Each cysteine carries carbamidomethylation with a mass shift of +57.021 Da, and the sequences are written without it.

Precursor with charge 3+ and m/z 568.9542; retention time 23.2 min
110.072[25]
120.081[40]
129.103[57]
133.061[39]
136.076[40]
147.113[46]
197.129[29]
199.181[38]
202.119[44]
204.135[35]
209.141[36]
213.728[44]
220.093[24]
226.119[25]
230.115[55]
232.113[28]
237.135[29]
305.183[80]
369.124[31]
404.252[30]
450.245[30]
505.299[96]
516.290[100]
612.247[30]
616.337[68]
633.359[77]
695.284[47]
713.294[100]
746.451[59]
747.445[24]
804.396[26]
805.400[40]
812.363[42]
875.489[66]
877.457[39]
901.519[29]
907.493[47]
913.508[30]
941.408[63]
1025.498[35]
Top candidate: EPCKDTVEIQTVTGK - 99%
Formula: C71H121N19O27S; Calculated mass: 1703.8400 Da; Backbone bonds with an ion: 8 of 14; From protein: Fgg protein (fgg, Q7ZVG7); Position in protein: 157-171; Residues the ladder does not order: E1-V7
Ion assignments:
m/z 147.113: y1
m/z 204.135: y2
m/z 305.183: y3
m/z 404.252: y4
m/z 505.299: y5
m/z 633.359: y6
m/z 746.451: y7
m/z 875.489: y8
m/z 129.103: y1-H2O
m/z 616.337: y6-NH3
m/z 369.124: b3-H2O
m/z 612.247: b5-H2O
m/z 713.294: b6-H2O
m/z 812.363: b7-H2O
m/z 941.408: b8-H2O
m/z 202.119: internal QT-CO
m/z 230.115: internal QT

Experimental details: Sample from Danio rerio. Protease for the digest: trypsin. The peptide ions were fragmented by HCD; the mass spectrometer was Q Exactive HF.